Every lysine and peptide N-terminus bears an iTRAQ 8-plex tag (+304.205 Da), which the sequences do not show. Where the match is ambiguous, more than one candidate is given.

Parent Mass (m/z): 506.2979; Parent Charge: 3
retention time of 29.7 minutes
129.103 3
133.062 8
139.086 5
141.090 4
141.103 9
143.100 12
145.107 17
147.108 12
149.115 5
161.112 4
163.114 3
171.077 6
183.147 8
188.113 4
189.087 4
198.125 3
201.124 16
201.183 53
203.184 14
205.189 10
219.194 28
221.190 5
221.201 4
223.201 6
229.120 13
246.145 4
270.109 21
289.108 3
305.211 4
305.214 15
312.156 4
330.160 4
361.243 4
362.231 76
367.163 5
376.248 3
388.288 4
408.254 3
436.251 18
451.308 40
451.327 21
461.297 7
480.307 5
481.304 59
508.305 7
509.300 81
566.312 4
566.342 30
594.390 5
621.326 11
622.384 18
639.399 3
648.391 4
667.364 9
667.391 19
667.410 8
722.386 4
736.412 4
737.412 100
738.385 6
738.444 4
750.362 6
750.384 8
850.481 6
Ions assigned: 737.412 = b4, 509.300 = b2, 362.231 = b1, 481.304 = a2, 566.342 = y2, 667.391 = y3, 622.384 = b3, 201.124 = internal ID-CO, 229.120 = internal ID, 594.390 = a3, 305.211 = cleaved tag, 312.156 = internal DLT-H2O, 330.160 = internal DLT
Assignment: GFIDLTDK (prob. 99%)
Mods: only the fixed ones
Molecular formula: C55[13C]14H113N15[15N]2O20
Theoretical neutral mass: 1515.8758 Da
Error: -2.6 ppm
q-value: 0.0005
Protein's organism: Thermococcus eurythermalis
Residues whose order the peaks leave open: D7-K8

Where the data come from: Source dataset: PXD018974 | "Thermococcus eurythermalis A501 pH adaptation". Derived from Thermococcus eurythermalis. The sample: strain: A501; material: cells; medium: Thermococcales rich medium; time: mid-exponential phase; mixed conditions: pH 4, pH 7 (control), pH 9; genome: CP008887-CP008888. Enzyme used for proteolysis: trypsin. Acquisition instrument: TripleTOF 5600.